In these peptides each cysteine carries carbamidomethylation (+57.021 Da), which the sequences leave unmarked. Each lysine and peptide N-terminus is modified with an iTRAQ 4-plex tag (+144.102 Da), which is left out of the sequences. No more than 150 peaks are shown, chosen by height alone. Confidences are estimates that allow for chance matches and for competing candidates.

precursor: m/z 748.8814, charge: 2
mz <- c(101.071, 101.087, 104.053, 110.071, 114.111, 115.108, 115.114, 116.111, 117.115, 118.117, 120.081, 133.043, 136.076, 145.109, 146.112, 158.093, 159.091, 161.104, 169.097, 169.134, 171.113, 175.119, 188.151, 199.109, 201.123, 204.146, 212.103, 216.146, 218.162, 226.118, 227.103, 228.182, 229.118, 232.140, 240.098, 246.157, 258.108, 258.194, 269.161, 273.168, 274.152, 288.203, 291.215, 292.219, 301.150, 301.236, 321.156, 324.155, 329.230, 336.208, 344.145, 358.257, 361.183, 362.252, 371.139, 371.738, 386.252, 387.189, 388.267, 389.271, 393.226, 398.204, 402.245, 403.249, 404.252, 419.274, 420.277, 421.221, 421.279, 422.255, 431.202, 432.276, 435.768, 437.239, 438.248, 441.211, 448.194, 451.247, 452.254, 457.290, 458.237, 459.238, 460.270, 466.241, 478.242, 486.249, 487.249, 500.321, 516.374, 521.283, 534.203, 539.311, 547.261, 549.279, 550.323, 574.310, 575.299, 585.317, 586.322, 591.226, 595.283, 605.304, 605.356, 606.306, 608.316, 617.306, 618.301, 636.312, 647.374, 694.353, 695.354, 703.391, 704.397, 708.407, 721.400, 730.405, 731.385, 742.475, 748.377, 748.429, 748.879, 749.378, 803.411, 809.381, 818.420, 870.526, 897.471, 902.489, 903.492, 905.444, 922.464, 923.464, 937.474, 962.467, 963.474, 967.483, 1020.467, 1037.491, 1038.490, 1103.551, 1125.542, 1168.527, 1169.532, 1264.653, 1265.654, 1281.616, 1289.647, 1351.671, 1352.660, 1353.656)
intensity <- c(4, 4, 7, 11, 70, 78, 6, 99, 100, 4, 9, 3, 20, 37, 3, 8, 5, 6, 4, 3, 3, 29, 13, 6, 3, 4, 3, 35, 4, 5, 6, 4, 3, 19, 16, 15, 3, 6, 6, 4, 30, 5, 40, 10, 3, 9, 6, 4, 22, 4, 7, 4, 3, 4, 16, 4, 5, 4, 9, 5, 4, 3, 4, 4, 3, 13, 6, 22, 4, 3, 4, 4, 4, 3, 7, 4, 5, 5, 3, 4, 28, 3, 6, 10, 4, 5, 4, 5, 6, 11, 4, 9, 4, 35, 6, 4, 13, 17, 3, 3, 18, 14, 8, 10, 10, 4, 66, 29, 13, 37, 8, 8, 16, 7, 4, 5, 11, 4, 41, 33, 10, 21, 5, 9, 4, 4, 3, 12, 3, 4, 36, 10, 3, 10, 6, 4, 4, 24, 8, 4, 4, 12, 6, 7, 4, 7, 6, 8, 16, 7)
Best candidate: AIMN(deam)LDVEQYR - 99%
Chemical formula: C62[13C]3H105N16[15N]O21S
Calculated mass: 1495.7463 Da
Mass error: +1.3 ppm
Share of listed intensity explained: 45%
Backbone bonds with an ion: 9 of 10
Protein match: Glycerol-3-phosphate dehydrogenase, mitochondrial (Gpd2, Q64521)
Position in protein: 125-135
Protein's organism: Mus musculus
Order taken from the database: Q9-Y10
Explained peaks: 175.119 y1 +R, 466.241 y3 +QY, 595.283 y4 +E, 694.353 y5 +V, 809.381 y6 +D, 922.464 y7 +L, 1037.491 y8 +N(deam), 1168.527 y9 +M, 1281.616 y10 +I, 216.146 b1 +A, 329.230 b2 +I, 460.270 b3 +M, 575.299 b4 +N(deam), 803.411 b6 +LD, 158.093 y1-NH3, 321.156 y2-NH3, 905.444 y7-NH3, 1020.467 y8-NH3, 188.151 a1, 301.236 a2, 432.276 a3, 748.879 parent++, 344.145 int. N(deam)LD, 101.071 imm Q, 104.053 imm M, 136.076 imm Y, 145.109 tag ion, 114.111 reporter, 115.108 reporter, 115.114 reporter, 116.111 reporter, 117.115 reporter, 118.117 reporter iso1, 146.112 tag ion iso1, 695.354 y5 iso1, 923.464 y7 iso1, 1038.490 y8 iso1, 1169.532 y9 iso1

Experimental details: In terms of species, the sample is from Mus musculus. Conditions of this sample: material: sperm; itraq mix: Cmtm4 knockout and wild type. Digest: trypsin. Acquisition was done on Q Exactive.